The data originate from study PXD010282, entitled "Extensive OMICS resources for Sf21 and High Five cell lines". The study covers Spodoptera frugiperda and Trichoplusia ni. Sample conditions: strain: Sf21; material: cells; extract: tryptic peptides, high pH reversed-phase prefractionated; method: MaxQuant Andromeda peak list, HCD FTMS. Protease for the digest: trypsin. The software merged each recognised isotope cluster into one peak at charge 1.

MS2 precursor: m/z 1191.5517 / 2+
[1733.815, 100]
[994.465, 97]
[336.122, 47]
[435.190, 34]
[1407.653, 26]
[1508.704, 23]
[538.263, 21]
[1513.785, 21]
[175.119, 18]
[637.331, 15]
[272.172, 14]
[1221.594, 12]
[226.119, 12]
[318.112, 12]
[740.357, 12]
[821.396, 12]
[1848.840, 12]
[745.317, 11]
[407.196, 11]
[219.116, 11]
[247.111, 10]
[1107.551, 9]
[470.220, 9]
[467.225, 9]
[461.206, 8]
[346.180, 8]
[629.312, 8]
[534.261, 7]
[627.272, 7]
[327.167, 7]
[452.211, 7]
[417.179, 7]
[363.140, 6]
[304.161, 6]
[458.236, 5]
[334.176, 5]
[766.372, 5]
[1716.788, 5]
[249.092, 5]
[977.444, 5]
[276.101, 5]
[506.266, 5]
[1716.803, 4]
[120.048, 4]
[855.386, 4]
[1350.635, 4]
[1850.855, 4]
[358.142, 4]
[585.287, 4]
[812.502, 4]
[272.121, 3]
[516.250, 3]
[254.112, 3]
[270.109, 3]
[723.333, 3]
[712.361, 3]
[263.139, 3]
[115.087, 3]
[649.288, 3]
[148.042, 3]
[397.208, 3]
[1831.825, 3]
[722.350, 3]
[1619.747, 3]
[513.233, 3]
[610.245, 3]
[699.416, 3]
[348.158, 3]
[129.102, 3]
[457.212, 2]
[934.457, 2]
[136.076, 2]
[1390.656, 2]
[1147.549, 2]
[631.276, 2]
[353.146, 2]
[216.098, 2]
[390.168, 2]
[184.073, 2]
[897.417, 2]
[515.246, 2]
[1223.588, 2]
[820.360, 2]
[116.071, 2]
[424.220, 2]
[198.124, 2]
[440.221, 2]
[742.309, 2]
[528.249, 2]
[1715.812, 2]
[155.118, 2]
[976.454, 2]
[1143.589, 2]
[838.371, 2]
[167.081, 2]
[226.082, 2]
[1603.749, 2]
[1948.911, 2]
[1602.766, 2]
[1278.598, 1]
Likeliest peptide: STM[+15.9949]VVDPQTGENIPMEVAYER
Confidence in the match: 99%
Other contenders: none found
Modifications: oxidation on M3 | Molecular formula: C100H160N26O37S2 | Calculated mass: 2381.0879 Da | Intensity explained: 74% | Backbone bonds with an ion: 17 of 20
Marked peaks:
ion	m/z
Y immonium	136.08
y1	175.12
PQ-CO internal	198.12
M[+15.9949]V-CO internal	219.12
PQ internal	226.12
M[+15.9949]V internal	247.11
TM[+15.9949] internal	249.09
y2	304.16
b3-H2O	318.11
PQT internal	327.17
VAY internal	334.18
b3	336.12
M[+15.9949]VV internal	346.18
TM[+15.9949]V internal	348.16
PME internal	358.14
a4	407.20
b4-H2O	417.18
b4	435.19
PMEV internal	457.21
M[+15.9949]VVD internal	461.21
y3	467.23
a5	506.27
PQTGE internal	513.23
b5-H2O	516.25
PMEVA internal	528.25
b5	534.26
y4	538.26
b6-CH4SO	585.29
PQTGEN internal	627.27
b6-H2O	631.28
y5	637.33
b6	649.29
y6	766.37
y7	897.42
y8-H2O	976.45
y8-NH3	977.44
y8	994.47
y9	1107.55
y10	1221.59
y11	1350.64
y12	1407.65
y13	1508.70
y14-NH3	1619.75
y15-H2O	1715.81
y15-NH3	1716.79
y15	1733.82
y16-NH3	1831.83
y16	1848.84